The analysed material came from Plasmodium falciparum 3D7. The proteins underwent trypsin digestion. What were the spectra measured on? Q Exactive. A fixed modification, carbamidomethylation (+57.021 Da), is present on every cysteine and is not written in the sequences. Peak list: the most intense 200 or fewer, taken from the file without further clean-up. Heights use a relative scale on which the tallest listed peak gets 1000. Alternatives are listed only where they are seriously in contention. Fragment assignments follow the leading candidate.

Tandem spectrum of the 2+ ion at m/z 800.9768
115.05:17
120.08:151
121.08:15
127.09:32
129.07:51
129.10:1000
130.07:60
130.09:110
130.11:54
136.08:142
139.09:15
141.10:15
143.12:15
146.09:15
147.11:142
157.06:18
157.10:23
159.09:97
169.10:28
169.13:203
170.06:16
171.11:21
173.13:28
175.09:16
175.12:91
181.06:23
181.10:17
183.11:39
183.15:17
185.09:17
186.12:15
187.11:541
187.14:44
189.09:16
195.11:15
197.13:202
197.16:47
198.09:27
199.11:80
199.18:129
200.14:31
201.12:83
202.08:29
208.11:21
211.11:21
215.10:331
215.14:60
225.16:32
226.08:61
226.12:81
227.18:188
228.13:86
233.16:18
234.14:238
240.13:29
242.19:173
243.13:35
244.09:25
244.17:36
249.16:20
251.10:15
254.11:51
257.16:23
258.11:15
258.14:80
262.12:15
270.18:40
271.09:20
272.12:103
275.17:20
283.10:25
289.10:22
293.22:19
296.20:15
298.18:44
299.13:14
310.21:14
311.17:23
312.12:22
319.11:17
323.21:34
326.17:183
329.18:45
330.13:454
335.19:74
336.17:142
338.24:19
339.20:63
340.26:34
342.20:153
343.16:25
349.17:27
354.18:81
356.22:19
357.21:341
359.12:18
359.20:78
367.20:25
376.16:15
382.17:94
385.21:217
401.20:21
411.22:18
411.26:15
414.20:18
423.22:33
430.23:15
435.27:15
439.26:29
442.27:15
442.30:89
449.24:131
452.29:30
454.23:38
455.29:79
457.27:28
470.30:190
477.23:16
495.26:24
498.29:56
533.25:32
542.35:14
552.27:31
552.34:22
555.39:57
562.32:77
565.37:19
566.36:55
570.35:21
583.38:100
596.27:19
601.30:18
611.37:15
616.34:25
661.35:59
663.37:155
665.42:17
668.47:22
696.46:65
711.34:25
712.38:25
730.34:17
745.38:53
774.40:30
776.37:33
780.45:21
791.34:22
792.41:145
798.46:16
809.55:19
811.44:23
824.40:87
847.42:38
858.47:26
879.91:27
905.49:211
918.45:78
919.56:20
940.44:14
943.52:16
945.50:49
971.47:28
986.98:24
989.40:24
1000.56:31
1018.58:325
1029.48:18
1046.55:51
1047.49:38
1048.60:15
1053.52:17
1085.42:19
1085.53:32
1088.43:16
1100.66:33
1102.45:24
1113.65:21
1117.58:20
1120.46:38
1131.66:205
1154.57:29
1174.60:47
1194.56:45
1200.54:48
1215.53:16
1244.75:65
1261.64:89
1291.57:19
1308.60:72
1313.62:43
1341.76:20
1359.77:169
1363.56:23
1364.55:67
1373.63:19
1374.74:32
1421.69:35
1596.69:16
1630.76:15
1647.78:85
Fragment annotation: [(147.11, "y1 +K"), (234.14, "y2 +S"), (335.19, "y3 +T"), (449.24, "y4 +N"), (562.32, "y5 +L"), (663.37, "y6 +T"), (792.41, "y7 +E"), (905.49, "y8 +L"), (1018.58, "y9 +L"), (1131.66, "y10 +I"), (1244.75, "y11 +I"), (1359.77, "y12 +D"), (242.19, "b2 +LK"), (357.21, "b3 +D"), (470.30, "b4 +I"), (583.38, "b5 +I"), (696.46, "b6 +L"), (809.55, "b7 +L"), (129.10, "y1-H2O"), (130.09, "y1-NH3"), (774.40, "y7-H2O"), (1000.56, "y9-H2O"), (1113.65, "y10-H2O"), (1341.76, "y12-H2O"), (225.16, "b2-NH3"), (339.20, "b3-H2O"), (452.29, "b4-H2O"), (565.37, "b5-H2O"), (442.30, "a4"), (555.39, "a5"), (668.47, "a6"), (311.17, "int TLN-H2O"), (329.18, "int TLN"), (340.26, "int IIL"), (342.20, "int DII"), (356.22, "int LLE"), (430.23, "int TLNT"), (455.29, "int DIIL"), (457.27, "int LLET"), (130.11, "y1-H2O iso1")]
ID: LKDIILLETLNTSK, 0.99
Modified residues: none
Elemental formula: C72H129N17O23
Mass error: -3.5 ppm
Backbone bonds with an ion: 12 of 13
Protein match: Autophagy-related protein 18 (PF3D7_1012900, Q8IJR6)
Position in protein: 126-139
Protein's organism: Plasmodium falciparum
Precursor neutral mass: 1599.939 Da
Likely interfering peptide: DVDVPVEPEINFEAADKEEQK (3+, m/z 801.05): b2 215.10, y2 275.17, b3 330.13, y4 533.25, y5 661.35, y6 776.37, y7 847.42, y8 918.45, y10 1194.56, y11 1308.60, y12 1421.69, y14 1647.78